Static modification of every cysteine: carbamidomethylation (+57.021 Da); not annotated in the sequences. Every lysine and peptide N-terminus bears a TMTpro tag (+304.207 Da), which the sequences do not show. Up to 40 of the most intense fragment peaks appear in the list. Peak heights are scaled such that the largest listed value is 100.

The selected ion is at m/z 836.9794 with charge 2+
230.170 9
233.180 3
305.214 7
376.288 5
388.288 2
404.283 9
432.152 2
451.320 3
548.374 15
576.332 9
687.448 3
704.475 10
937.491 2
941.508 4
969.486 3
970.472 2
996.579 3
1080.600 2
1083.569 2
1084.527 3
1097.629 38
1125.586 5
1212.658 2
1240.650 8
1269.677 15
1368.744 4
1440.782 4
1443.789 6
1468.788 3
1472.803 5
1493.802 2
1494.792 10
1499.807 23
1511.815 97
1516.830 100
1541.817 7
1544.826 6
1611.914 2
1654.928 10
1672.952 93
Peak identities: y1 = 451.320; y2 = 548.374; y3 = 704.475; y5 = 996.579; y6 = 1097.629; y7 = 1212.658; y8 = 1269.677; b1 = 404.283; b3 = 576.332; b6 = 969.486; b7 = 1125.586; y3-NH3 = 687.448; y6-NH3 = 1080.600; a1 = 376.288; parent = 1672.952; tag ion = 305.214
Proposed sequence: VGDTYERPK
Match confidence: confident, 99%
Elemental formula: C62[13C]14H123N15[15N]4O22 | Precursor mass error: +0.1 ppm | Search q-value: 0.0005 | Precursor neutral mass: 1671.944 Da | Order taken from the database: Y5-E6

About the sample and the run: Species of origin: Homo sapiens. The proteins underwent trypsin digestion. Mass spectrometer used: Q Exactive HF-X. The software merged each recognised isotope cluster into one peak at charge 1.